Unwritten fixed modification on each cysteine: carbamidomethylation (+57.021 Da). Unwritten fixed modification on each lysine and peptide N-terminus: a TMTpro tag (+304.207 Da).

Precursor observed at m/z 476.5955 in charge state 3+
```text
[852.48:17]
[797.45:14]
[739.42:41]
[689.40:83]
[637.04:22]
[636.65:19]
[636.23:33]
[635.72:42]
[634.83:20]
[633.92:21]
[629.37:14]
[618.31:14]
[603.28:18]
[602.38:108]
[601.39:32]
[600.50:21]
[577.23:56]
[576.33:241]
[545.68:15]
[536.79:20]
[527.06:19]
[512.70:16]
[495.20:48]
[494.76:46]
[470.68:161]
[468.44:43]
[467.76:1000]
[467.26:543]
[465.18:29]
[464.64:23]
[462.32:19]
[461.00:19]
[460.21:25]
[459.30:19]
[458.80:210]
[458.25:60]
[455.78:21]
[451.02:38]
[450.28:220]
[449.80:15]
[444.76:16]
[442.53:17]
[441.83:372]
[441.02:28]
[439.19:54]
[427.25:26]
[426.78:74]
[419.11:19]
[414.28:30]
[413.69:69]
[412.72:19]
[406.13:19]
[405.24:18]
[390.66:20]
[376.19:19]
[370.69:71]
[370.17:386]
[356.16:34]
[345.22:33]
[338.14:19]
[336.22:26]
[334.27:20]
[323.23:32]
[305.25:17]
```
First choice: APEHIHTYR
How sure: 99%
Next best: none
Mods: only the fixed ones | Chemical formula: C58[13C]7H99N17[15N]2O17 | Calculated mass: 1426.7642 Da | Precursor mass error: +0.3 ppm | Bond coverage: 4 of 8 | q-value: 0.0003 | Precursor neutral mass: 1426.765 Da
Marked peaks:
```text
[852.48:17] "?"
[797.45:14] "?"
[739.42:41] "b4"
[689.40:83] "y5"
[637.04:22] "?"
[636.65:19] "?"
[636.23:33] "?"
[635.72:42] "?"
[634.83:20] "?"
[633.92:21] "?"
[629.37:14] "?"
[618.31:14] "?"
[603.28:18] "b3 isotope"
[602.38:108] "b3"
[601.39:32] "?"
[600.50:21] "?"
[577.23:56] "y4 isotope"
[576.33:241] "y4"
[545.68:15] "?"
[536.79:20] "?"
[527.06:19] "?"
[512.70:16] "?"
[495.20:48] "?"
[494.76:46] "?"
[470.68:161] "prec-H2O+++"
[468.44:43] "?"
[467.76:1000] "?"
[467.26:543] "?"
[465.18:29] "?"
[464.64:23] "?"
[462.32:19] "?"
[461.00:19] "?"
[460.21:25] "?"
[459.30:19] "?"
[458.80:210] "?"
[458.25:60] "?"
[455.78:21] "?"
[451.02:38] "?"
[450.28:220] "?"
[449.80:15] "?"
[444.76:16] "?"
[442.53:17] "?"
[441.83:372] "?"
[441.02:28] "?"
[439.19:54] "y3"
[427.25:26] "?"
[426.78:74] "b5++"
[419.11:19] "?"
[414.28:30] "?"
[413.69:69] "y6++"
[412.72:19] "?"
[406.13:19] "?"
[405.24:18] "?"
[390.66:20] "?"
[376.19:19] "?"
[370.69:71] "?"
[370.17:386] "b4++"
[356.16:34] "?"
[345.22:33] "y5++"
[338.14:19] "?"
[336.22:26] "?"
[334.27:20] "?"
[323.23:32] "?"
[305.25:17] "?"
```

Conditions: Organism: Streptomyces formicae. Experimental condition: material: whole-cell biomass; medium: SFM agar; time: 5 days growth. Proteins were cut into peptides with trypsin. Spectra from Orbitrap Eclipse, fragmentation method CID. The fragment scans are low resolution (about ±0.5 m/z).